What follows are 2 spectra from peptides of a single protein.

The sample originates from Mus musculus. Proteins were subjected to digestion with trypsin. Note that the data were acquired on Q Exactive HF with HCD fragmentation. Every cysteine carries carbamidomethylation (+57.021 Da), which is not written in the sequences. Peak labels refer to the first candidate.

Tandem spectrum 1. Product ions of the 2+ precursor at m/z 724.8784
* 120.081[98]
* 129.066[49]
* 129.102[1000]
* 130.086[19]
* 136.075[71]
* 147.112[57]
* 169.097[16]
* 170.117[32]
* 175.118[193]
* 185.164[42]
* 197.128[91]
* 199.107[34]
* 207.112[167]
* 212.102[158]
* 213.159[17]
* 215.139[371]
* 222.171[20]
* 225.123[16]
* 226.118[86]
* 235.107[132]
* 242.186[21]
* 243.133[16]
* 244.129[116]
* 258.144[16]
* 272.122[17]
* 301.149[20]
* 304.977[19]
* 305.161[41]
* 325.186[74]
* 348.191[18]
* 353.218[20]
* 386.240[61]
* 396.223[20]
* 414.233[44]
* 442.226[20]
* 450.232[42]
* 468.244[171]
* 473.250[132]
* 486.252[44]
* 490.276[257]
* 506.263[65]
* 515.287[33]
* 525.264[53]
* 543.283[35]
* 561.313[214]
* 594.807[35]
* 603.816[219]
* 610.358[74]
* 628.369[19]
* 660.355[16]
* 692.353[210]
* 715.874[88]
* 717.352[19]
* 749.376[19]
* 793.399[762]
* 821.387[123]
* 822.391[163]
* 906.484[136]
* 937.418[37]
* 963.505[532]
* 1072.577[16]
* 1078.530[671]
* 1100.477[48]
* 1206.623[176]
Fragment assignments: y7 at 793.399, y10 at 1078.530, y9 at 963.505, a2 at 215.139, y4 at 490.276, y11²⁺ at 603.816, y5 at 561.313, y6 at 692.353, y1 at 175.118, y11 at 1206.623, b4-H2O at 468.244, y8 at 906.484, y4-NH3 at 473.250, internal KD at 244.129, imm F at 120.081, parent-H2O²⁺ at 715.874, b5-H2O at 525.264, internal IKDG at 414.233, b4 at 486.252, y2-NH3 at 305.161, y11-H2O²⁺ at 594.807, internal IK at 242.186, internal KDG at 301.149, b3-H2O at 353.218, y12²⁺ at 660.355, internal AP at 169.097, b2 at 243.133, b2-H2O at 225.123
Plausible peptides:
1. EIKDGITMAPAFR (prob. 0.99)

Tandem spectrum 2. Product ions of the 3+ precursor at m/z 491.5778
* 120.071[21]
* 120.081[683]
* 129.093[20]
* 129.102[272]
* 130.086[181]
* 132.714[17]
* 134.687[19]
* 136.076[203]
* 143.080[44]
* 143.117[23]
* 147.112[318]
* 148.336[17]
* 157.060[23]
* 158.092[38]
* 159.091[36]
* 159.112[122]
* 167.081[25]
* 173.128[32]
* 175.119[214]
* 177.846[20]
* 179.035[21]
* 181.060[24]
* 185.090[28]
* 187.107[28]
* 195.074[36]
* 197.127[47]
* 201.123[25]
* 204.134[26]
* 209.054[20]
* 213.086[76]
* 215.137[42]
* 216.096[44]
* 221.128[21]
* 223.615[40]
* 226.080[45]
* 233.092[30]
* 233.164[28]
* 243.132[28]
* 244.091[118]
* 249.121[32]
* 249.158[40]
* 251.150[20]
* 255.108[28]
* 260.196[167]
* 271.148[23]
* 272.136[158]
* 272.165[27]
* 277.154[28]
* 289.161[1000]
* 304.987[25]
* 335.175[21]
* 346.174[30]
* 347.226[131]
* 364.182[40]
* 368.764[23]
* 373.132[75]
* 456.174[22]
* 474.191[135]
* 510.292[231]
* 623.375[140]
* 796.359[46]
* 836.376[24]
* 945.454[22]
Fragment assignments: imm F at 120.081, y1 at 147.112, y1-H2O at 129.102, y4 at 510.292, imm Y at 136.076, y1-NH3 at 130.086, y2 at 260.196, y5 at 623.375, b4 at 474.191, y3 at 347.226, b2 at 244.091, b3 at 373.132, b2-H2O at 226.080, a2 at 216.096, internal IY-CO at 249.158, internal IYS at 364.182, internal SL-CO at 173.128, internal TF at 249.121, internal IYS-H2O at 346.174, internal IY at 277.154, internal SL at 201.123, b4-H2O at 456.174, internal TF-CO at 221.128
Plausible peptides:
1. NEETQTFIYSLK (prob. 0.99)

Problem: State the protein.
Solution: Fibronectin type III and SPRY domain-containing protein 1 (Fsd1, Q7TPM6).

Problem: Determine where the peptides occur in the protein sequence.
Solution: NEETQTFIYSLK (19-30), EIKDGITMAPAFR (119-131).

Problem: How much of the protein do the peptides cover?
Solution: 5% of the protein: 25 of 496 residues.